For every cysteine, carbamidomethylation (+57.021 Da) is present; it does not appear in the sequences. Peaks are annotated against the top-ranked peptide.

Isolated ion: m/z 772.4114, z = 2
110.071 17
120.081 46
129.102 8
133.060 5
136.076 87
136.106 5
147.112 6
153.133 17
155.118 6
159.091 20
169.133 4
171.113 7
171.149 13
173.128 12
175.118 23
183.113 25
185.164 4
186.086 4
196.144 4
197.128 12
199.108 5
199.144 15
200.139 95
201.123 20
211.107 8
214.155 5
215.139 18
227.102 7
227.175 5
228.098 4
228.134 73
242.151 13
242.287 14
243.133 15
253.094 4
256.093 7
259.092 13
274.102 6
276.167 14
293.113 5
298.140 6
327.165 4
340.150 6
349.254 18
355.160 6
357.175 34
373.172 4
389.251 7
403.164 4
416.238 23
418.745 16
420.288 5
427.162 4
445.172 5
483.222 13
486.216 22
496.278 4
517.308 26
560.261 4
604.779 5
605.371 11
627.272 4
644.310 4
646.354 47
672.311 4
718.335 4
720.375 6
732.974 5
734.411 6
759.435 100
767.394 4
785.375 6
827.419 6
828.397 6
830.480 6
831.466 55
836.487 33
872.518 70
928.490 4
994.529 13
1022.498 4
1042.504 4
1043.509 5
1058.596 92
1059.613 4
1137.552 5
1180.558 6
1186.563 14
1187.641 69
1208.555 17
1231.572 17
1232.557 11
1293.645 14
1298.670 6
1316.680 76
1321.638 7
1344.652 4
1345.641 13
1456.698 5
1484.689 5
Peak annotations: 159.091 = immonium W | 175.118 = y1 | 197.128 = internal-LT-18 | 200.139 = a2 | 211.107 = b2-17 | 214.155 = internal-QL-28 | 215.139 = internal-LT | 227.175 = internal-IL | 228.134 = b2 | 242.151 = internal-QL | 243.133 = internal-LE | 259.092 = internal-EE | 276.167 = y2 | 340.150 = b3-17 | 357.175 = b3 | 389.251 = y3 | 427.162 = internal-EEW-18 | 445.172 = internal-EEW | 486.216 = b4 | 517.308 = y4 | 646.354 = y5 | 759.435 = y6 | 785.375 = b6 | 872.518 = y7 | 1058.596 = y8 | 1137.552 = b9-18 | 1187.641 = y9 | 1298.670 = y10-18 | 1316.680 = y10
Potential peptides:
1) NLEEWILEQLTR (very high)
Modified residues: none | Molecular formula: C69H110N18O22 | From protein: Protein phosphatase 1 regulatory subunit 14B (PPP1R14B, Q96C90) | Taxon: Homo sapiens | Stretches of unproven order: N1-L2

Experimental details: The sample was taken from Homo sapiens. Dynamic SILAC proteomics measured protein degradation rates in quiescent human primary fibroblasts that were wild type, ATG5 knockout or ATG7 knockout. Cells were labeled with heavy arginine and lysine for 0 to 6 days to compare basal autophagic flux between genotypes. Sample details: strain: HCA2-hTert; material: primary fibroblasts; genotype: ATG7 knockout; treatment: heavy SILAC labeling (13C6 Arg, 13C6 Lys); time: 2 days of labeling; medium: SILAC MEM with 15% dialyzed FBS; setting: confluent quiescent culture. Peptide fragmentation: HCD.